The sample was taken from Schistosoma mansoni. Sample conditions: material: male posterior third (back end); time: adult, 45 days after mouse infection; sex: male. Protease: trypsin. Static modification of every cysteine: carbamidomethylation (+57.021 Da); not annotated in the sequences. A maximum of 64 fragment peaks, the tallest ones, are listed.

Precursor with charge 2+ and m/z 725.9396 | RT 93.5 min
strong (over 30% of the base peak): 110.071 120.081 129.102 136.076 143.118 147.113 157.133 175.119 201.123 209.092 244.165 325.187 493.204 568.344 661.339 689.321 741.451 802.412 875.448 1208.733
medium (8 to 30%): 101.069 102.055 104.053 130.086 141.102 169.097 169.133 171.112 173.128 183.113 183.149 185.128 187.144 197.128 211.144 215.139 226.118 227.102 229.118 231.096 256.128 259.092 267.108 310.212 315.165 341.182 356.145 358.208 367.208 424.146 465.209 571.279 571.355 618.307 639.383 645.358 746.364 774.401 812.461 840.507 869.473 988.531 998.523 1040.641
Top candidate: NKPASLVGIPSLVR (prob. 0.90)
Calculated monoisotopic mass: 1449.8667 Da
Matched intensity: 14%
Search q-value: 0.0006
Protein: Gamma-glutamyltransferase-like protein 3 (T03 family) (A0A3Q0KIW6)
Measured neutral mass: 1449.865 Da
Assigned peaks: 175.12 y1 | 571.36 y5 | 741.45 y7 | 1040.64 y10 | 1208.73 y12 | 226.12 b2-NH3